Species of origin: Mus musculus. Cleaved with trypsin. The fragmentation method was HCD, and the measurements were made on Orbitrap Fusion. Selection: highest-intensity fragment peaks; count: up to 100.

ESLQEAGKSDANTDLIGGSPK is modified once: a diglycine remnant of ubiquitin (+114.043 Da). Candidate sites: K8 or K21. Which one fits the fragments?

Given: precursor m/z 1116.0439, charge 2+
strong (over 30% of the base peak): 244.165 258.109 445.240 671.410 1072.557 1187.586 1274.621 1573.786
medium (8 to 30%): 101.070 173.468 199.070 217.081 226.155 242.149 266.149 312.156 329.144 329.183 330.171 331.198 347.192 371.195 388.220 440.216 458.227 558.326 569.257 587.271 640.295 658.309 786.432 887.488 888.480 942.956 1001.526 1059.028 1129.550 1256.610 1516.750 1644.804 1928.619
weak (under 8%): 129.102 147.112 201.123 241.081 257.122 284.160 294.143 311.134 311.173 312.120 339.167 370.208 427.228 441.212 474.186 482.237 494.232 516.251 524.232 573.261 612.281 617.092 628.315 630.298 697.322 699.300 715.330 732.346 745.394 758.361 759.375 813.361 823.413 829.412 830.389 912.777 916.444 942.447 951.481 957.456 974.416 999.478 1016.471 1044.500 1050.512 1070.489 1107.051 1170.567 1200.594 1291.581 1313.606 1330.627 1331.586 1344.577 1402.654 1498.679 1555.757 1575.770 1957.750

The modification is on K8: ESLQEAGK[GG]SDANTDLIGGSPK. ion(s): y2 at 244.165, y11 at 1072.557 and y13 at 1274.621 | fits: K8 | does not fit: K21.

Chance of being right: 0.99
Peak labels:
101.070,imm(Q)
129.102,y1-H2O
147.112,y1
199.070,b2-H2O
201.123,int. SL
217.081,b2
226.155,y2-H2O
242.149,int. LQ
244.165,y2
258.109,int. QE
311.134,int. QEA-H2O
311.173,int. SLQ-H2O
312.156,b3-H2O
329.144,int. QEA
329.183,int. SLQ
330.171,b3
331.198,y3
370.208,y4-H2O
371.195,y4-NH3
388.220,y4
427.228,y5-H2O
440.216,b4-H2O
445.240,y5
458.227,b4
558.326,y6
569.257,b5-H2O
587.271,b5
640.295,b6-H2O
658.309,b6
671.410,y7
697.322,b7-H2O
715.330,b7
786.432,y8
887.488,y9
942.447,b18-NH3^2
942.956,y18-NH3^2
951.481,y18^2
957.456,b8
999.478,y19-NH3^2
1001.526,y10
1044.500,b9
1072.557,y11
1107.051,p-H2O^2
1170.567,y12-NH3
1187.586,y12
1256.610,y13-H2O
1274.621,y13
1344.577,b12
1516.750,y14
1555.757,y15-H2O
1573.786,y15
1644.804,y16